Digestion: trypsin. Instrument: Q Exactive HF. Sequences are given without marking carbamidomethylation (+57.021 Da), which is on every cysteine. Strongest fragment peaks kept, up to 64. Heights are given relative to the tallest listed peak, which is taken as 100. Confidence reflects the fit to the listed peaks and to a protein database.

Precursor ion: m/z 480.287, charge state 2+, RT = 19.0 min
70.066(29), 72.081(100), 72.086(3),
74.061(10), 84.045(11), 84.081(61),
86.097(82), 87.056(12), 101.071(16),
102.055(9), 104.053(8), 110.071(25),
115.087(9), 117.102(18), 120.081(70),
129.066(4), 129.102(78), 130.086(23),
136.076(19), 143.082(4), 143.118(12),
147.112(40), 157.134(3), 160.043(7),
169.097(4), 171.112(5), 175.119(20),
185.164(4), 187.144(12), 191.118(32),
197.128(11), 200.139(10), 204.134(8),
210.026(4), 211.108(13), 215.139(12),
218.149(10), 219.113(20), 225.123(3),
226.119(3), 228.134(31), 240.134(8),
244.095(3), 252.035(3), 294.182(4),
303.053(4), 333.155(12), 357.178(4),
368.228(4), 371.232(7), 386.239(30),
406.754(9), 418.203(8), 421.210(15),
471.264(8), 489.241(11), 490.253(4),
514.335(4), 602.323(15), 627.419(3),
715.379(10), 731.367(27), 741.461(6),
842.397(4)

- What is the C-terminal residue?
  Lysine, i.e. K.

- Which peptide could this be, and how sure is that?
  FANLKPAAK
Confidence in the match: confident
Also possible: none found

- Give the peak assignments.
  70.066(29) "imm P", 72.081(100) "none", 72.086(3) "none",
74.061(10) "none", 84.045(11) "none", 84.081(61) "imm K-NH3",
86.097(82) "imm L/I", 87.056(12) "imm N", 101.071(16) "none",
102.055(9) "none", 104.053(8) "none", 110.071(25) "none",
115.087(9) "none", 117.102(18) "none", 120.081(70) "imm F",
129.066(4) "none", 129.102(78) "y(1)-H2O+", 130.086(23) "y(1)-NH3+",
136.076(19) "none", 143.082(4) "none", 143.118(12) "none",
147.112(40) "y(1)+", 157.134(3) "none", 160.043(7) "none",
169.097(4) "none", 171.112(5) "none", 175.119(20) "none",
185.164(4) "none", 187.144(12) "none", 191.118(32) "a(2)+",
197.128(11) "none", 200.139(10) "y(2)-H2O+", 204.134(8) "none",
210.026(4) "none", 211.108(13) "none", 215.139(12) "none",
218.149(10) "y(2)+", 219.113(20) "b(2)+", 225.123(3) "none",
226.119(3) "none", 228.134(31) "none", 240.134(8) "PAA internal",
244.095(3) "none", 252.035(3) "none", 294.182(4) "none",
303.053(4) "none", 333.155(12) "b(3)+", 357.178(4) "none",
368.228(4) "y(4)-H2O+", 371.232(7) "y(7)++", 386.239(30) "y(4)+",
406.754(9) "y(8)++", 418.203(8) "none", 421.210(15) "none",
471.264(8) "none", 489.241(11) "none", 490.253(4) "none",
514.335(4) "y(5)+", 602.323(15) "none", 627.419(3) "y(6)+",
715.379(10) "none", 731.367(27) "none", 741.461(6) "y(7)+",
842.397(4) "none"

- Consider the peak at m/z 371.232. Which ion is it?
  m/z 371.232 is due to y(7)++, that is, the last 7 residues (NLKPAAK), charge 2+.

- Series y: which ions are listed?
  y1, y2, y4, y5, y6, y7 and y8.

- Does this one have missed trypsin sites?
  Count: 0.

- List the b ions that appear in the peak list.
  b2 and b3.